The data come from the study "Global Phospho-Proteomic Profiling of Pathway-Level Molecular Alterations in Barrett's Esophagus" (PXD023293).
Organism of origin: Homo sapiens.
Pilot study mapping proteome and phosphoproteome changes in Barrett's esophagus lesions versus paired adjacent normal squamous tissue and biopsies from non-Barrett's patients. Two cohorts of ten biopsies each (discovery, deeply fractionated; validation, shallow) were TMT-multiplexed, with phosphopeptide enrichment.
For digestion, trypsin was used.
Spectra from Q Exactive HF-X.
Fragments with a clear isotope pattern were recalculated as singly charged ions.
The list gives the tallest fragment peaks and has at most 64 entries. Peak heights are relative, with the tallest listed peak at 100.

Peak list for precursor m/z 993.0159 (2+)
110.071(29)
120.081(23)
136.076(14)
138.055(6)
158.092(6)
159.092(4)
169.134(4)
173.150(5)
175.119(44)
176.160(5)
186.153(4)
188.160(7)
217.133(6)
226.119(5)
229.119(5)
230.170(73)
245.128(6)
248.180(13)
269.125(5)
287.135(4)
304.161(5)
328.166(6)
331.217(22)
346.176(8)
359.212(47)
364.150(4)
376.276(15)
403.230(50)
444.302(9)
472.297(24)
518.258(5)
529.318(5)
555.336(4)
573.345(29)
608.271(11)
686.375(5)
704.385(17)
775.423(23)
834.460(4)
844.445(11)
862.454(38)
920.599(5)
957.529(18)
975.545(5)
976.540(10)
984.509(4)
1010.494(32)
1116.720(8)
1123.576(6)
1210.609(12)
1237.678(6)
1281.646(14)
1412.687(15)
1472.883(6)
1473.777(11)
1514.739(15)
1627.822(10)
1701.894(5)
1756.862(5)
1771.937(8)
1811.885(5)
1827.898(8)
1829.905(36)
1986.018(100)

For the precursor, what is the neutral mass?
1984.017 Da = 2 × (m/z − 1.00728).

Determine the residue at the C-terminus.
Arginine (R)

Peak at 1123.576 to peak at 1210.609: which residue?
Delta = 87.033; match: serine (S) (residue mass 87.032).

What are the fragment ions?
175.119 is y1; 304.161 is y2; 403.230 is y3; 518.258 is y4; 1010.494 is y8; 1123.576 is y9; 1210.609 is y10; 1281.646 is y11; 1412.687 is y12; 359.212 is b1; 472.297 is b2; 573.345 is b3; 704.385 is b4; 775.423 is b5; 862.454 is b6; 975.545 is b7; 158.092 is y1-NH3; 287.135 is y2-NH3; 555.336 is b3-H2O; 686.375 is b4-H2O; 844.445 is b6-H2O; 957.529 is b7-H2O; 331.217 is a1; 444.302 is a2; 834.460 is a6; 984.509 is parent-NH3++; 217.133 is int PF-CO; 229.119 is int VE; 245.128 is int PF; 328.166 is int PFT-H2O; 346.176 is int PFT; 364.150 is int TFD; 608.271 is int PFTFD; 120.081 is imm. F; 230.170 is whole tag

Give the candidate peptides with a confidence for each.
[+229.1629]-ELTMASLPFTFDVER
Confidence in the match: almost certain

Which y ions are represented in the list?
y1, y2, y3, y4, y8, y9, y10, y11 and y12.

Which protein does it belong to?
5'-3' exoribonuclease 2 (XRN2, Q9H0D6), residues 316 to 330.